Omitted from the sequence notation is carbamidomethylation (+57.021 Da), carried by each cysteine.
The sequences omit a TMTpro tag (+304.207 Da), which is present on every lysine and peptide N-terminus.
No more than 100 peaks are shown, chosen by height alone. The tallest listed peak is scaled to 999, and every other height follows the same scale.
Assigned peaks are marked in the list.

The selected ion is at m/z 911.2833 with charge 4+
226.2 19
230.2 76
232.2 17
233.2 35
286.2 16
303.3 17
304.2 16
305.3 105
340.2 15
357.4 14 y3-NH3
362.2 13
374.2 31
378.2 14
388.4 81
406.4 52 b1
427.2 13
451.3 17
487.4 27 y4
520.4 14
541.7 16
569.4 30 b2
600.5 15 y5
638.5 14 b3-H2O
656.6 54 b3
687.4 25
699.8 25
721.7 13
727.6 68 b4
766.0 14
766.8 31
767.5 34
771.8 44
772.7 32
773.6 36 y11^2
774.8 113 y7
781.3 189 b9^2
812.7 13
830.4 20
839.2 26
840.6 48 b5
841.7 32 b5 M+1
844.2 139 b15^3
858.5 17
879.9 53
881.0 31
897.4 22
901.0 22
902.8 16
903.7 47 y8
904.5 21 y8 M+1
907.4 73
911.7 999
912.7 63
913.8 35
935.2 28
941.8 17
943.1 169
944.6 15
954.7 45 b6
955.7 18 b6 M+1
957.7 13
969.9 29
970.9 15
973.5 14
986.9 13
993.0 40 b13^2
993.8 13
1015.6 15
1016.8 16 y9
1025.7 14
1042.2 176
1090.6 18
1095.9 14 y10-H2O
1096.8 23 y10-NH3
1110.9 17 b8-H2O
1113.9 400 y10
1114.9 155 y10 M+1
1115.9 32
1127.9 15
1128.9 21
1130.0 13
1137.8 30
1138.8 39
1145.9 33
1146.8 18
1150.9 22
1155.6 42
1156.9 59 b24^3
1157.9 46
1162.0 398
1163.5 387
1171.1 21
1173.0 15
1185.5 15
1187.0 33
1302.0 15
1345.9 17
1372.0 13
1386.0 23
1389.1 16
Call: TYSALNSSKPTPQLKPIESSILAQR, 99%
PTMs: only the fixed ones | Calculated monoisotopic mass: 3641.0974 Da | Bonds covered: 16 of 24 | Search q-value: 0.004 | Species: Mus musculus | Observed mass: 3641.104 Da | Peptide ends: one end was not made by the enzyme | Order not shown by the fragments: S7-K9, P10-Q13, L22-Q24

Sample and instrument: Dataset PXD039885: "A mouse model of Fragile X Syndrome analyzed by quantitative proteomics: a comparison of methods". The sample under study is from Mus musculus. Recorded for this sample: material: cerebellum; tmt mix: wild type and Fmr1 knockout. Peptides were produced with trypsin as the protease. The measurements used Orbitrap Eclipse as the mass spectrometer and HCD for fragmentation. Fragment masses are of low resolution, good to about 0.5 m/z.